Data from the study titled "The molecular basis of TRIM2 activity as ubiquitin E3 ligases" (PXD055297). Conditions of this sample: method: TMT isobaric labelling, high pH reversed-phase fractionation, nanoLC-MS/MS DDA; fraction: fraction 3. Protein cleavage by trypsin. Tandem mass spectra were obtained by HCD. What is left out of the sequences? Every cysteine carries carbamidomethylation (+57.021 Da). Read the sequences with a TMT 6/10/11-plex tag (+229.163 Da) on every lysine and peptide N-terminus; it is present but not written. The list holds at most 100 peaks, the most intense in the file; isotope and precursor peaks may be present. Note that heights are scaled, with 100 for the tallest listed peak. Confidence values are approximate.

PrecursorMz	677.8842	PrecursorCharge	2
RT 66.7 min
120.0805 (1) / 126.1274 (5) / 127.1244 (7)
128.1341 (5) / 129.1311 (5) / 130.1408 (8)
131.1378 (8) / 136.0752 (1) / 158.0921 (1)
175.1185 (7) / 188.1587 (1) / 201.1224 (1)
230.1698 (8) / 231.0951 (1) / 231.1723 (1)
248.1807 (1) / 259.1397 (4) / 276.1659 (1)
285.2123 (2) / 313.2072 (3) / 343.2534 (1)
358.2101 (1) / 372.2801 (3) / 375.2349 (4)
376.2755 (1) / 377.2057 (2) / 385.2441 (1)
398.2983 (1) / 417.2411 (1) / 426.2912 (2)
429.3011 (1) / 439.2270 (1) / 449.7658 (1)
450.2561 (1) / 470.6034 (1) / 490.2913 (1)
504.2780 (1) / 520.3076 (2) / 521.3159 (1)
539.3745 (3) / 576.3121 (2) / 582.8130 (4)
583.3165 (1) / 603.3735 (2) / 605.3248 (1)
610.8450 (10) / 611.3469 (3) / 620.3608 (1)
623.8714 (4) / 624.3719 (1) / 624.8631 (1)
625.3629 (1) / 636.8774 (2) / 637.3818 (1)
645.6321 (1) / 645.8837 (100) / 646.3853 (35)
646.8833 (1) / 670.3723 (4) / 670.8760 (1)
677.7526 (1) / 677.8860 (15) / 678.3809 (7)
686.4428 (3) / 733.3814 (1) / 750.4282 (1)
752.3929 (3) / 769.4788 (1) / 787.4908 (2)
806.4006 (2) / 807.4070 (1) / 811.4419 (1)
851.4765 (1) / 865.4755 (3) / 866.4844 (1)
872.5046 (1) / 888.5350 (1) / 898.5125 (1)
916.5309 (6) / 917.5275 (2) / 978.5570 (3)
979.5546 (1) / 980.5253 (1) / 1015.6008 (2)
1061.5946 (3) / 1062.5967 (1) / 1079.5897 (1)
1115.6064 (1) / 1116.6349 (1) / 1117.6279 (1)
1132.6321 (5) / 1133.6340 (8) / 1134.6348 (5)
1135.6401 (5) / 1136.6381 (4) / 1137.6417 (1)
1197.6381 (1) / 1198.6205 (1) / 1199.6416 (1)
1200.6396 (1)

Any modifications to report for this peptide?
Yes, report oxidation on M1.

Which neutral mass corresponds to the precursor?
1353.754 Da, calculated as (m/z − 1.00728) × 2.

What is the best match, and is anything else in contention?
M[Oxidation]LLFTEVTR, 0.99

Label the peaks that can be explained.
Imm-F: 120.0805
reporter: 126.1274
reporter: 127.1244
reporter: 128.1341
reporter: 129.1311
reporter: 130.1408
reporter: 131.1378
y1-NH3: 158.0921
y1: 175.1185
cleaved tag: 230.1698
cleaved tag isotope: 231.1723
y2-NH3: 259.1397
y2: 276.1659
y3-NH3: 358.2101
y3: 375.2349
b1: 377.2057
b2-CH4SO: 426.2912
b2: 490.2913
y4: 504.2780
b3-CH4SO: 539.3745
b3: 603.3735
y5: 605.3248
p-CH4SO^2+: 645.8837
p-CH4SO^2+ isotope: 646.3853
p-CH4SO^2+ 2nd isotope: 646.8833
p^2+: 677.8860
b4-CH4SO: 686.4428
y6: 752.3929
b5-CH4SO: 787.4908
y7: 865.4755
y7 isotope: 866.4844
b6-CH4SO: 916.5309
b6-CH4SO isotope: 917.5275
y8: 978.5570
y8 isotope: 979.5546
b6: 980.5253
b7-CH4SO: 1015.6008
b7-H2O: 1061.5946
b7-H2O isotope: 1062.5967
b7: 1079.5897

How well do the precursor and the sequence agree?
Error in ppm: +0.7 (calculated m/z 677.8837).

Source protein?
Rab GDP dissociation inhibitor beta (Gdi2, Q61598, Mus musculus), residues 90 to 98.